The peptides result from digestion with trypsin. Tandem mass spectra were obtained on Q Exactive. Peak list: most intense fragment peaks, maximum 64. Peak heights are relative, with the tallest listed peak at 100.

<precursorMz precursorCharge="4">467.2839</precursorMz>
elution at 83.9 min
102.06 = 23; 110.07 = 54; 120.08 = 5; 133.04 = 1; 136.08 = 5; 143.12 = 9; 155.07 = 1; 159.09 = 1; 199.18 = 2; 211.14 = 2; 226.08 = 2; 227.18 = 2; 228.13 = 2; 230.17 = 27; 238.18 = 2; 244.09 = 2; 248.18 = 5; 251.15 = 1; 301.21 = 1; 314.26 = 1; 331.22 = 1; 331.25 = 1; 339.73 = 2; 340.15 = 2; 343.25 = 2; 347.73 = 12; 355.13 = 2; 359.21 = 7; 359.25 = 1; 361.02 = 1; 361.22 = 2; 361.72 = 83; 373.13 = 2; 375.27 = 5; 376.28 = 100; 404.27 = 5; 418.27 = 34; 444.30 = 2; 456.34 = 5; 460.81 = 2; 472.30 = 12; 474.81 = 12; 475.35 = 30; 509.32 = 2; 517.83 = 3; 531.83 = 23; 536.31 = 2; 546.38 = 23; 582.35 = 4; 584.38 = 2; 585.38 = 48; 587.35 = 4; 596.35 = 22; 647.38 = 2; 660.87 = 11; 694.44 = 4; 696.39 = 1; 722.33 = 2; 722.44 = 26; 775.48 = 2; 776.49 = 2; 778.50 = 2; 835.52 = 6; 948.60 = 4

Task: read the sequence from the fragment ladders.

Converting the precursor at m/z 467.2839 (4+) to neutral mass gives 1865.106 Da.

Here is the y series, read from the C-terminus and starting from water plus a proton (19.018):
y1 376.28: +357.26 = K(+229.16)
y2 475.35: +99.07 = V
y3 546.38: +71.03 = A
How far from the last y ion to MH+? 1319.73 = a stretch of undetermined residues

b series, N-terminal end first, starting from the mass of a proton (1.007):
b1 359.21: +358.20 = E with the terminal +229.16
b2 472.30: +113.09 = L/I
b3 585.38: +113.08 = L/I
b4 722.44: +137.06 = H
b5 835.52: +113.08 = L/I
b6 948.60: +113.08 = L/I

The complement of y 546.38 lies 372.14 from b 948.60: tentatively W + W

Combined: (+229.16)-ELLHLL[372.14 Da]AVK(+229.16). These steps give only the mass of each gap. Each L may be isoleucine.

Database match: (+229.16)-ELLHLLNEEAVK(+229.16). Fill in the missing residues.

Gap 372.14 -> NEE (372.128)
Whole peptide: calculated 1865.103 Da, measured 1865.106.

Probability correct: 99%
Annotated peaks:
- E immonium, 102.06
- H immonium, 110.07
- int LL-CO, 199.18
- int NE-H2O, 226.08
- int LL, 227.18
- int LN, 228.13
- intact tag, 230.17
- y_2^2, 238.18
- int NE, 244.09
- int LH, 251.15
- a_1, 331.22
- int NEE-H2O, 355.13
- b_1, 359.21
- y_1-NH3, 359.25
- b_4^2, 361.72
- int NEE, 373.13
- y_1, 376.28
- b_5^2, 418.27
- a_2, 444.30
- b_2, 472.30
- b_6^2, 474.81
- y_2, 475.35
- b_7^2, 531.83
- y_3, 546.38
- b_3, 585.38
- b_8-H2O^2, 587.35
- b_8^2, 596.35
- b_9^2, 660.87
- a_4, 694.44
- b_10^2, 696.39
- b_4, 722.44
- b_5, 835.52
- b_6, 948.60